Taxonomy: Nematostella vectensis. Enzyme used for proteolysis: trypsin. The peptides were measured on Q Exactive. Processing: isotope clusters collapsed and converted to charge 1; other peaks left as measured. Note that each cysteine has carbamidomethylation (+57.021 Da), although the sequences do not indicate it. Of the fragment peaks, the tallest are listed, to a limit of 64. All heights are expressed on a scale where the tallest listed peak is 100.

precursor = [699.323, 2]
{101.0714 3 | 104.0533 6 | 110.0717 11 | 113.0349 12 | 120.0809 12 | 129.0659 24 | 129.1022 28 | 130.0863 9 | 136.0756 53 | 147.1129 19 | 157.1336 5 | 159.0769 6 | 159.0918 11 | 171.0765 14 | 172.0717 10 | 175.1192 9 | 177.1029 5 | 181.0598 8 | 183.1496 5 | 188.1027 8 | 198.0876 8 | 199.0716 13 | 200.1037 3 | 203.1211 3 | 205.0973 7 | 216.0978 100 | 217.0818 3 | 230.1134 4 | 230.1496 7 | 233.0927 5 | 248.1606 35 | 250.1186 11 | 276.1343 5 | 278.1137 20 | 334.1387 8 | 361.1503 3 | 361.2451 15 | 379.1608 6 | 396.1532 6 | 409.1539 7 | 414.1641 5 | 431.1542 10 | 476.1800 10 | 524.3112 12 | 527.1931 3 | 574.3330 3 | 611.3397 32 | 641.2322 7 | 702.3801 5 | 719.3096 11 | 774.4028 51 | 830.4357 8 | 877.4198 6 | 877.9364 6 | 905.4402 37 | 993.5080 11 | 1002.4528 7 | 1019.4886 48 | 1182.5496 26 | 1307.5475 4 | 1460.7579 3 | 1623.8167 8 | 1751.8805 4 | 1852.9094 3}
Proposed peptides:
#1 TNYNMYSYITK 99%
Modifications: none
Chemical formula: C63H92N14O20S
Calculated monoisotopic mass: 1396.6333 Da
Intensity explained: 69%
Protein's organism: Nematostella vectensis
Stretches of unproven order: T1-N2
Assignments:
104.0533: imm(M)
129.1022: y1-H2O
130.0863: y1-NH3
136.0756: imm(Y)
147.1129: y1
188.1027: a2
198.0876: b2-H2O
199.0716: b2-NH3
216.0978: b2
230.1496: y2-H2O
248.1606: y2
250.1186: int NY-CO
278.1137: int NY
361.1503: b3-H2O
361.2451: y3
379.1608: b3
396.1532: int YSY-H2O
409.1539: int YNM
414.1641: int YSY
476.1800: b4-NH3
524.3112: y4
611.3397: y5
774.4028: y6
905.4402: y7
1002.4528: y8-NH3
1019.4886: y8
1182.5496: y9